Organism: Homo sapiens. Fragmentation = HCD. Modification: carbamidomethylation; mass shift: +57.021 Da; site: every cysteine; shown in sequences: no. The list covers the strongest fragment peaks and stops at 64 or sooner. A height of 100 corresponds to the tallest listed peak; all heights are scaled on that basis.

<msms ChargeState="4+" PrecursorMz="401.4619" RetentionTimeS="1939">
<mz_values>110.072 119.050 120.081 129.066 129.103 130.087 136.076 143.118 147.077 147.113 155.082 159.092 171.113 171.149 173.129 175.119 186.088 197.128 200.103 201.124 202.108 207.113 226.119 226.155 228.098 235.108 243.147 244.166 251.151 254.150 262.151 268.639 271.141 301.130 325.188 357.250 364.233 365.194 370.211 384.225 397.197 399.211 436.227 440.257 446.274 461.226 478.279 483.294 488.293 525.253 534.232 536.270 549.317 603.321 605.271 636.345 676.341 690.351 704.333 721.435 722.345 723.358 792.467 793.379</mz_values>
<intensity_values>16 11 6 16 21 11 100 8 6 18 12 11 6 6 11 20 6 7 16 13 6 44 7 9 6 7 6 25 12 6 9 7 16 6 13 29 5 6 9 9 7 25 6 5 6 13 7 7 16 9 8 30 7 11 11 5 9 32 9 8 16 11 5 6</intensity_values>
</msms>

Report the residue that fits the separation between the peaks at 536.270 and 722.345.
The spacing comes out at 186.075. That corresponds to tryptophan (W), residue mass 186.079.

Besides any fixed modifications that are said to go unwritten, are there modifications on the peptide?
No, none.

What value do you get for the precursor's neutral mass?
First m/z − 1.00728, then × 4: 1601.818 Da.

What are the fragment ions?
* 175.12 = y1
* 262.15 = y2
* 399.21 = y3
* 536.27 = y4
* 268.64 = y4^2
* 722.35 = y5
* 793.38 = y6
* 397.20 = y6^2
* 461.23 = y8^2
* 525.25 = y10^2
* 171.11 = b2
* 370.21 = b5
* 483.29 = b6
* 704.33 = y5-H2O
* 143.12 = a2
* 186.09 = int. GAG
* 200.10 = int. AGA
* 271.14 = int. AGAA
* 110.07 = H immonium
* 159.09 = W immonium

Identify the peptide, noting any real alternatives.
VAGAALAGAGAAWHHSR
Conf.: 99%

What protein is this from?
Calcium uptake protein 2, mitochondrial (MICU2, Q8IYU8), residues 39 to 55.

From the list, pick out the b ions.
b2, b5 and b6.

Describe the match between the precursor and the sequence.
Expected m/z 401.4617; deviation +0.6 ppm.

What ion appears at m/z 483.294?
m/z 483.294 represents b6, namely the first 6 residues (VAGAAL), charge 1+.